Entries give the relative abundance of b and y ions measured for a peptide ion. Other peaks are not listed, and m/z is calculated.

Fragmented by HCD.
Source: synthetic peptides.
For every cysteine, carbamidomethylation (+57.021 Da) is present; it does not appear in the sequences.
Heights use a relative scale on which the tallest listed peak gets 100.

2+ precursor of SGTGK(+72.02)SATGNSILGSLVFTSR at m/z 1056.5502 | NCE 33
866.473 (100) = y(8)
979.557 (96) = y(9)
1609.854 (86) = y(16)
1451.785 (84) = y(14)
1350.738 (79) = y(13)
510.267 (72) = y(4)
1179.673 (53) = y(11)
1522.822 (53) = y(15)
175.119 (33) = y(1)
1092.641 (32) = y(10)
722.420 (31) = y(6)
609.336 (27) = y(5)
1293.716 (26) = y(12)
363.199 (25) = y(3)
809.452 (18) = y(7)
503.246 (18) = b(5)
262.151 (17) = y(2)
246.108 (14) = b(3)

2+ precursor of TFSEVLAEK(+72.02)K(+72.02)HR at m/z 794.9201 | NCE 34
175.119 (100) = y(1)
912.490 (69) = y(6)
1025.574 (61) = y(7)
1340.717 (31) = y(10)
249.123 (25) = b(2)
841.453 (22) = y(5)
1124.642 (19) = y(8)
712.410 (16) = y(4)
336.155 (13) = b(3)

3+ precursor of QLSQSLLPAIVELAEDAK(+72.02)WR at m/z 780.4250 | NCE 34
947.458 (100) = y(7)
876.421 (71) = y(6)
632.351 (58) = y(4)
1060.542 (45) = y(8)
747.378 (45) = y(5)
770.441 (43) = b(7)
1189.585 (40) = y(9)
361.198 (32) = y(2)
938.531 (31) = b(9)
175.119 (27) = y(1)
561.314 (23) = y(3)
1288.653 (21) = y(10)
657.357 (17) = b(6)
1051.615 (16) = b(10)
242.150 (9) = b(2)
329.182 (8) = b(3)
544.273 (5) = b(5)
1569.827 (5) = y(13)
1401.737 (3) = y(11)
1472.774 (3) = y(12)
457.241 (3) = b(4)
1279.726 (2) = b(12)
1150.683 (1) = b(11)
867.493 (1) = b(8)

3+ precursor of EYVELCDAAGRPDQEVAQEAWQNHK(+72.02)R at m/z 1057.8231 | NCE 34
175.119 (100) = y(1)
293.113 (90) = b(2)
1140.554 (43) = y(8)
1011.512 (40) = y(7)
1339.650 (40) = y(10)
1096.533 (37) = y(18)²⁺
375.235 (26) = y(2)
1907.899 (25) = y(15)
940.475 (25) = y(6)
392.182 (23) = b(3)

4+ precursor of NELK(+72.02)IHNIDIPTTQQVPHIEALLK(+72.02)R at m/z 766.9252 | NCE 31
1148.679 (100) = y(9)
1149.590 (92) = b(9)
902.010 (68) = y(15)²⁺
601.676 (48) = y(15)³⁺
244.093 (44) = b(2)
574.843 (42) = y(9)²⁺
802.960 (30) = y(13)²⁺
1262.674 (29) = b(10)
357.177 (25) = b(3)
175.119 (23) = y(1)
557.293 (23) = b(4)
853.483 (21) = y(14)²⁺
801.483 (19) = y(6)
575.299 (18) = b(9)²⁺
903.508 (11) = y(22)³⁺
958.552 (10) = y(16)²⁺
799.108 (10) = y(20)³⁺
914.567 (10) = y(7)
688.406 (10) = y(11)²⁺
526.317 (9) = y(8)²⁺
672.440 (8) = y(5)
807.436 (8) = b(6)
921.479 (8) = b(7)
1247.747 (7) = y(10)
941.203 (6) = y(23)³⁺
461.243 (6) = b(7)²⁺
1051.626 (6) = y(8)
569.325 (5) = y(14)³⁺
1016.065 (5) = y(17)²⁺
1034.563 (4) = b(8)
624.377 (4) = y(10)²⁺
670.377 (4) = b(5)
752.436 (4) = y(12)²⁺
1375.806 (3) = y(11)
601.403 (2) = y(4)
781.415 (2) = b(13)²⁺
631.841 (2) = b(10)²⁺
521.279 (2) = b(13)³⁺
715.407 (1) = y(18)³⁺
836.803 (1) = y(21)³⁺
984.217 (1) = y(24)³⁺
1129.629 (1) = y(19)²⁺
1604.912 (1) = y(13)
201.139 (1) = y(4)³⁺
517.785 (1) = b(8)²⁺
535.642 (1) = y(13)³⁺
301.205 (1) = y(4)²⁺
1198.158 (1) = y(20)²⁺
1803.012 (1) = y(15)